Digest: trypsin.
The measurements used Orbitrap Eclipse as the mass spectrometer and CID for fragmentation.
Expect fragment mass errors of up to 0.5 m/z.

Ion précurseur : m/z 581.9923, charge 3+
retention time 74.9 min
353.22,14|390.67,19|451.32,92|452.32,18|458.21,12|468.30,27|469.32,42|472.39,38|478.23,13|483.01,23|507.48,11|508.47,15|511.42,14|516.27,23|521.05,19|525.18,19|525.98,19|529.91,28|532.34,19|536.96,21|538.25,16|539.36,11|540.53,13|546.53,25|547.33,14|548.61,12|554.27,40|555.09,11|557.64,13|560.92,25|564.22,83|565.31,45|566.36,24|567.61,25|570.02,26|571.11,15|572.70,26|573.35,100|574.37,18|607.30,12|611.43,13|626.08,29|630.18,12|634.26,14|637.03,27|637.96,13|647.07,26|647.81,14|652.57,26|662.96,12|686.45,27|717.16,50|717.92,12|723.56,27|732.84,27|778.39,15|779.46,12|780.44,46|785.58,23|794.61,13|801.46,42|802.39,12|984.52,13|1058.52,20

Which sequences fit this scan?
[TMTpro]-FISAGYDLPTISR
Chance of being right: 0.99

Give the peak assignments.
573.35 y5, 686.45 y6, 801.46 y7, 483.01 y8(2+), 511.42 y9(2+), 647.07 y12(2+), 780.44 b5, 472.39 b6(2+), 1058.52 b7, 529.91 b7(2+), 785.58 b12(2+), 574.37 y5 13C, 802.39 y7 13C

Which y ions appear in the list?
y5, y6, y7, y8, y9 and y12.

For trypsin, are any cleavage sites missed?
No, none.

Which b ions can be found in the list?
b5, b6, b7 and b12.

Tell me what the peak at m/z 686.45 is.
You are looking at y6 at m/z 686.45, which corresponds to the last 6 residues (LPTISR), charge 1+.